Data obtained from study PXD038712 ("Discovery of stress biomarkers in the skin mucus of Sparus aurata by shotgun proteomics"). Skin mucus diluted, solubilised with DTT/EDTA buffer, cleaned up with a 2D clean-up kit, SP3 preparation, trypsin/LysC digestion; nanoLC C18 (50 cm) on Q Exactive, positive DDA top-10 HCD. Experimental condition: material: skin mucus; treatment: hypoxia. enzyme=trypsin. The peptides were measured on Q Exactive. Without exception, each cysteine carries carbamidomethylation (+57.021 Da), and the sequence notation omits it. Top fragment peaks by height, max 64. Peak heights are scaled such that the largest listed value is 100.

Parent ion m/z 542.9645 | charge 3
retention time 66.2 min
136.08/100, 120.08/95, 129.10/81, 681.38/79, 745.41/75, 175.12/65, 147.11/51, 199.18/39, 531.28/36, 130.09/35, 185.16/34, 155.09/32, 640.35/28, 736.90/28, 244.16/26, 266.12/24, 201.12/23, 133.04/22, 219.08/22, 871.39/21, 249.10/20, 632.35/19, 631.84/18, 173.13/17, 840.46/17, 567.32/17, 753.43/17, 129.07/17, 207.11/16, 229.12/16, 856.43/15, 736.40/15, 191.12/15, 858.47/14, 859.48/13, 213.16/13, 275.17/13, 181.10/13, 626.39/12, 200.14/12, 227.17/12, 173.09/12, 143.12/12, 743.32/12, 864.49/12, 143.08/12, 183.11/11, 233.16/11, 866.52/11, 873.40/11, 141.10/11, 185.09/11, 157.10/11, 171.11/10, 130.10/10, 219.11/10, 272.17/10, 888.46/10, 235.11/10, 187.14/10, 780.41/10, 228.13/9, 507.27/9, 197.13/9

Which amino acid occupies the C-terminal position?
Arginine (R).

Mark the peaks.
175.12 = y1 +R; 531.28 = y4 +ENI; 567.32 = y9^2+; 631.84 = y10^2+ +E; 681.38 = y11^2+ +V; 745.41 = y12^2+ +Q; 266.12 = b2 +HQ; 840.46 = y7-17; 736.40 = y12-18^2+; 736.90 = y12-17^2+; 249.10 = b2-17; 136.08 = Y immonium; 632.35 = y10^2+ 13C

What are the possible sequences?
HQVEYLGLRENIR
Assignment confidence: very high, 99%

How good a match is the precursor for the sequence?
The mass error is +4.8 ppm, as the calculated m/z is 542.9619.